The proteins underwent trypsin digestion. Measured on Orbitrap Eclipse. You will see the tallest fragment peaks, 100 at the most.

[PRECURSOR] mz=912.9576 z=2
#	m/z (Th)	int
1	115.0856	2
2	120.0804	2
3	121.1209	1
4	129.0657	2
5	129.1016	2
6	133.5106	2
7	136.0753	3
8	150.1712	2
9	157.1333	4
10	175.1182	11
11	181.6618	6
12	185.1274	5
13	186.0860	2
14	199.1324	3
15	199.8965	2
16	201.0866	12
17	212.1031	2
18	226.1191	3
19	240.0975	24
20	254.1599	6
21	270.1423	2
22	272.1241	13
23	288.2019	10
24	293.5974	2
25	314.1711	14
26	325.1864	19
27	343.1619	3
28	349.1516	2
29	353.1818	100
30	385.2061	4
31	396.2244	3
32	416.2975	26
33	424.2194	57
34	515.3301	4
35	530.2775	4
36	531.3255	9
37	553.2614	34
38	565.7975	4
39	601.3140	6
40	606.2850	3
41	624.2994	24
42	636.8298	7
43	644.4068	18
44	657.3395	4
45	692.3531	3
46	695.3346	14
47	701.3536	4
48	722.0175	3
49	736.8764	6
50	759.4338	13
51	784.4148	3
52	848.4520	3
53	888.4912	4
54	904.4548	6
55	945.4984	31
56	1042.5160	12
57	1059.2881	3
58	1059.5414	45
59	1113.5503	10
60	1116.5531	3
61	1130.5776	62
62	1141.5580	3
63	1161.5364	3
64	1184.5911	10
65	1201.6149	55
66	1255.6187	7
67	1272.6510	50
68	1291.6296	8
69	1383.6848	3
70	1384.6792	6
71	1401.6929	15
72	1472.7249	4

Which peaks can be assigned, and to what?
157.1333: internal LA-CO
175.1182: y1
185.1274: internal LA
186.0860: internal AN
201.0866: internal AE
212.1031: a2
240.0975: b2
272.1241: internal AEA
288.2019: y2
314.1711: internal LAE
325.1864: a3
343.1619: internal AEAA
353.1818: b3
385.2061: internal LAEA
396.2244: a4
416.2975: y3
424.2194: b4
530.2775: y9 2+
531.3255: y4
553.2614: b5
565.7975: y10 2+
601.3140: y11 2+
606.2850: b6-H2O
624.2994: b6
636.8298: y12 2+
644.4068: y5
692.3531: y13-H2O 2+
695.3346: b7
701.3536: y13 2+
736.8764: y14 2+
759.4338: y6
784.4148: y15-H2O 2+
945.4984: y8
1042.5160: y9-NH3
1059.5414: y9
1113.5503: y10-NH3
1130.5776: y10
1184.5911: y11-NH3
1201.6149: y11
1255.6187: y12-NH3
1272.6510: y12
1383.6848: y13-H2O
1384.6792: y13-NH3
1401.6929: y13
1472.7249: y14

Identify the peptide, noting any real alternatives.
{"[Gln->pyro-Glu]-QQLAEAAANGEDIDKLR": 0.99}

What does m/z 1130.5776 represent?
The signal at m/z 1130.5776 is annotated y10: the last 10 residues (ANGEDIDKLR), charge 1+.

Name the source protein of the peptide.
Biotin-dependent acetyl-/propionyl-coenzyme A carboxylase beta5 subunit (accD5, P9WQH7), residues 472 to 488.

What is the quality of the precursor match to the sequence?
The deviation from the calculated m/z of 912.9580 is -0.4 ppm.